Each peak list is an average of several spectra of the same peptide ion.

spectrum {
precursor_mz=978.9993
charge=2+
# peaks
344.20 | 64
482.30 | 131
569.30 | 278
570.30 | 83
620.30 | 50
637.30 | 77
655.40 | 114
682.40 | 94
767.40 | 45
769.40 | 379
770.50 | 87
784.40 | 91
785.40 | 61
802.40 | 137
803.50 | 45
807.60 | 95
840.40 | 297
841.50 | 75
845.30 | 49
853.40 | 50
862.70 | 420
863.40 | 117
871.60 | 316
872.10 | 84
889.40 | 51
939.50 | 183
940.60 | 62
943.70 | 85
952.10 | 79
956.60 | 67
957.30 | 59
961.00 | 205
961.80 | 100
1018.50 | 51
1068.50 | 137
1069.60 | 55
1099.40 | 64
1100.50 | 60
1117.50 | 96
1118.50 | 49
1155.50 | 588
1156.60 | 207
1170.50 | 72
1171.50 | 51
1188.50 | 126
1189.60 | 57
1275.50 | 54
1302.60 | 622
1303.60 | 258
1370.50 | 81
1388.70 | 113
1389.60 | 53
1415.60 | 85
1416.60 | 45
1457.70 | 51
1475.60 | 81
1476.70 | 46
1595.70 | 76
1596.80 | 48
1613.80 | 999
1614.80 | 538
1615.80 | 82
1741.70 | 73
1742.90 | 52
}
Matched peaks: 344.20 (b3) | 482.30 (y4) | 569.30 (y5) | 570.30 (y5 isotope) | 637.30 (b6-H2O) | 655.40 (b6) | 682.40 (y6) | 769.40 (y7) | 770.50 (y7 isotope) | 784.40 (b7-H2O) | 802.40 (b7) | 803.50 (b7 isotope) | 807.60 (y15++) | 840.40 (y8) | 841.50 (y8 isotope) | 862.70 (y16-H2O++) | 871.60 (y16++) | 889.40 (b8) | 939.50 (y9) | 940.60 (y9 isotope) | 1018.50 (b9) | 1068.50 (y10) | 1069.60 (y10 isotope) | 1099.40 (b10-H2O) | 1117.50 (b10) | 1118.50 (b10 isotope) | 1155.50 (y11) | 1156.60 (y11 isotope) | 1170.50 (b11-H2O) | 1188.50 (b11) | 1189.60 (b11 isotope) | 1275.50 (b12) | 1302.60 (y12) | 1303.60 (y12 isotope) | 1388.70 (b13) | 1389.60 (b13 isotope) | 1415.60 (y13) | 1416.60 (y13 isotope) | 1457.70 (b14-H2O) | 1475.60 (b14) | 1476.70 (b14 isotope) | 1613.80 (y15) | 1614.80 (y15 isotope)
Putative peptide: SQQPTLFSEVASLSSTFK
Assignment confidence: almost certain, 99%
Modifications: none
Molecular formula: C87H137N21O30
Bonds covered: 12 of 17
From protein: ATP-dependent RNA helicase mss116, mitochondrial (mss116, O13622)
Protein positions: 33-50
Species: Schizosaccharomyces pombe
Order taken from the database: S1-Q2, P4-T5, S15-K18

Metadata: The sample originates from Schizosaccharomyces pombe. Peptides were fragmented with CID. Fragment tolerance: 0.5 m/z.